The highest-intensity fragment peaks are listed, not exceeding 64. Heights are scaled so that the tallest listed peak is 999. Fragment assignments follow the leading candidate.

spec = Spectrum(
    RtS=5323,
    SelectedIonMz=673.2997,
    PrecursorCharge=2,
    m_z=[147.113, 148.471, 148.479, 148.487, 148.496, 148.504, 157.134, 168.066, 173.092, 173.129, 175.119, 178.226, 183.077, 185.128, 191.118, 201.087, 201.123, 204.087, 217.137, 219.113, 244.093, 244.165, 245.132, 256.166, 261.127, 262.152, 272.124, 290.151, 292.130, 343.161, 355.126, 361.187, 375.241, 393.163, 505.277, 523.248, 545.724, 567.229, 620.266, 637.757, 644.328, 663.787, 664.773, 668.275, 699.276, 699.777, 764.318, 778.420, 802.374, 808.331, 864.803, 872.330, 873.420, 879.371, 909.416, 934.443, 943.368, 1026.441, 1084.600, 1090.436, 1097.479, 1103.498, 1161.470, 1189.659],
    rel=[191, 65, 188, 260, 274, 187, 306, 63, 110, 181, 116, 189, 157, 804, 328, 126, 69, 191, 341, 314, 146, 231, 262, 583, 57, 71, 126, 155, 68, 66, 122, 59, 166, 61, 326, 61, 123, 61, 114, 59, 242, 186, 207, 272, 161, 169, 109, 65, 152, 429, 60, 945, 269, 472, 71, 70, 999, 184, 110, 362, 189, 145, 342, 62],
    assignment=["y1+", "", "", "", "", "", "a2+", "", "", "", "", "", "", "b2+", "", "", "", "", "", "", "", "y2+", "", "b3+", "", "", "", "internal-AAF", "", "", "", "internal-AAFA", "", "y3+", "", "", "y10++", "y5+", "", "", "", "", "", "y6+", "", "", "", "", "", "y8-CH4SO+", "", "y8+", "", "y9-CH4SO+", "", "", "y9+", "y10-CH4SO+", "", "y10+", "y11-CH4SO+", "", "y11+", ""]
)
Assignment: LAAFAGM(ox)TSSC(mmts)PK [very strong]
Modified residues: oxidation on M7 and methylthio (MMTS) blocking on C11 | Theoretical neutral mass: 1344.5876 Da | Intensity explained: 50% | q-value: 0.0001 | Organism: Mus musculus | Observed mass: 1344.585 Da | Residues the ladder does not order: L1-A2, G6-M7

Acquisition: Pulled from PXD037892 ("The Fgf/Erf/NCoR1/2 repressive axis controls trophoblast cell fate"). Sample source (organism): Mus musculus. The protease used was trypsin. How were the ions fragmented? By HCD.